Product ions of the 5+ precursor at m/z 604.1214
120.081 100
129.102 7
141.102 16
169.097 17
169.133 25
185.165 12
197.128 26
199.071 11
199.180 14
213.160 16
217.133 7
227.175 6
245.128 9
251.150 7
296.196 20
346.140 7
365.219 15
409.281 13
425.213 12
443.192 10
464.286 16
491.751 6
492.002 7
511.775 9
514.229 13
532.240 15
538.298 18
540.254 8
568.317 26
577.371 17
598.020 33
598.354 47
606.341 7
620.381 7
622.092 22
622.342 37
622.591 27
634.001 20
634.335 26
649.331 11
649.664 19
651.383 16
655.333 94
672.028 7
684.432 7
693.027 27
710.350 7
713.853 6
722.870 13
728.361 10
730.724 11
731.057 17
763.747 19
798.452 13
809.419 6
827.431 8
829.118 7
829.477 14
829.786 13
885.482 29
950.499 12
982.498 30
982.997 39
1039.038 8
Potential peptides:
1. ESFPAPVVILPFM(+15.99)KHGDLHSFLLYSR: firm, 99%
Modifications: oxidation on M13; Formula: C143H214N34O36S; Theoretical neutral mass: 3015.5681 Da; Precursor mass error: +0.8 ppm; From protein: Tyrosine-protein kinase receptor UFO (AXL, P30530); Observed mass: 3015.571 Da; Residues the ladder does not order: E1-A5, P6-V7, P11-K14, H15-D17, Y24-R26
Fragment assignments: 120.081 immonium F, 141.102 int PA-CO, 169.097 int PA, 169.133 int PV-CO, 185.165 int VI-CO, 197.128 int PV, 199.071 b2-H2O, 199.180 int IL-CO, 213.160 int VI, 217.133 int FP-CO, 227.175 int IL, 245.128 int FP, 251.150 int LH, 296.196 int PVV, 346.140 b3-H2O, 365.219 int PAPV, 409.281 int PVVI, 425.213 y3, 443.192 b4-H2O, 464.286 int PAPVV, 511.775 y8^2, 514.229 b5-H2O, 532.240 b5, 538.298 y4, 568.317 y9^2, 577.371 int PAPVVI, 651.383 y5, 655.333 y16^3, 693.027 y17^3, 710.350 b7-H2O, 722.870 y12^2, 728.361 b7, 730.724 y18^3, 731.057 y18^3 M+1, 763.747 y19^3, 798.452 y6, 809.419 b8-H2O, 827.431 b8, 829.118 y21^3, 885.482 y7, 950.499 y16-CH4SO^2, 982.498 y16^2, 982.997 y16^2 M+1, 1039.038 y17^2

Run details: Sample organism: Homo sapiens. The study examines how HER2-positive BT-474 breast cancer cells respond to the kinase inhibitor lapatinib and how kinome reprogramming and signalling rewiring arise in an established lapatinib-resistant cell line model. Proteome, kinome and phosphoproteome were profiled by mass spectrometry in three biological replicates. Experimental condition: material: cultured breast cancer cells. Proteolytic enzyme: trypsin. These are HCD spectra.